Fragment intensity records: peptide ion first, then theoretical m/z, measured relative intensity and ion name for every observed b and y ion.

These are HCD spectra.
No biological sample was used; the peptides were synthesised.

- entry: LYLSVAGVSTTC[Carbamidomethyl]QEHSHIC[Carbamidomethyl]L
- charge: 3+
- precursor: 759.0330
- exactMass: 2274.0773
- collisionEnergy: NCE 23
Mass         Abundance    Annotation
277.155      65           b2
292.133      8            y2
390.239      19           b3
405.217      3            y3
477.271      7            b4
542.276      1            y4
576.339      5            b5
642.777      2            y10 2+
647.376      4            b6
693.300      6            y11 2+
736.816      20           y12 2+
766.366      3            y6
786.351      8            y13 2+
814.861      73           y14 2+
850.380      100          y15 2+
895.409      2            y7
899.914      28           y16 2+
935.941      2            b17 2+
943.430      84           y17 2+
992.483      2            b18 2+
999.972      100          y18 2+
1023.468     1            y8
1081.504     9            y19 2+
1183.498     1            y9
1284.546     2            y10
1385.594     1            y11
1472.626     6            y12
$$$$

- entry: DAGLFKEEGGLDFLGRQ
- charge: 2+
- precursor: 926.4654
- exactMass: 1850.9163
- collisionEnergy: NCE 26
Mass         Abundance    Annotation
147.076      6            y1
187.071      5            b2
244.093      46           b3
303.178      3            y2
357.177      53           b4
360.199      26           y3
473.283      14           y4
504.245      27           b5
620.352      56           y5
632.340      6            b6
674.846      44           y12 2+
735.378      14           y6
748.381      60           y13 2+
761.383      36           b7
775.380      3            b15 2+
804.923      15           y14 2+
833.433      44           y15 2+
848.462      8            y7
853.431      40           b16 2+
868.952      100          y16 2+
890.425      31           b8
905.484      16           y8
947.447      8            b9
962.505      61           y9
1004.468     2            b10
1091.548     44           y10
1117.552     5            b11
1220.591     55           y11
1232.579     19           b12
1348.686     21           y12
1379.648     2            b13
1495.754     10           y13
$$$$

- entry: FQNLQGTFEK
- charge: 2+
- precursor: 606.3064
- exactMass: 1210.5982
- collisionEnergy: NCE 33
Mass         Abundance    Annotation
147.113      12           y1
276.134      51           b2
390.177      23           b3
423.224      19           y3
503.261      2            b4
524.271      15           y4
581.293      51           y5
709.352      28           y6
822.436      29           y7
936.479      100          y8
1064.537     5            y9
$$$$

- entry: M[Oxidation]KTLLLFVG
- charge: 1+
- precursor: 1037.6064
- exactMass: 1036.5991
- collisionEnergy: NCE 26
Mass         Abundance    Annotation
276.138      17           b2
490.269      16           b4
603.353      49           b5
716.438      86           b6
863.506      73           b7
962.574      100          b8
$$$$

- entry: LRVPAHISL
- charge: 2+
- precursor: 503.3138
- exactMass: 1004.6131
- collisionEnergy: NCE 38
Mass         Abundance    Annotation
110.071      62           Imm-H
132.102      3            y1
219.134      10           y2
233.660      1            b4 2+
270.192      5            b2
332.218      1            y3
337.708      38           b6 2+
369.261      4            b3
394.250      3            b7 2+
437.767      6            b8 2+
446.772      1            y8 2+
466.314      1            b4
469.277      1            y4
537.351      100          b5
637.367      1            y6
674.410      51           b6
736.435      1            y7
787.494      1            b7
892.536      1            y8
$$$$

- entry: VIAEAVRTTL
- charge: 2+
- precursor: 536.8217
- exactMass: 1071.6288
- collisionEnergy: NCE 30
Mass         Abundance    Annotation
132.102      3            y1
213.160      21           b2
233.150      1            y2
284.197      5            b3
413.239      1            b4
430.745      1            y8 2+
484.277      1            b5
490.298      5            y4
589.367      8            y5
660.404      21           y6
739.446      1            b7
789.446      18           y7
860.484      100          y8
941.541      1            b9
973.568      5            y9
$$$$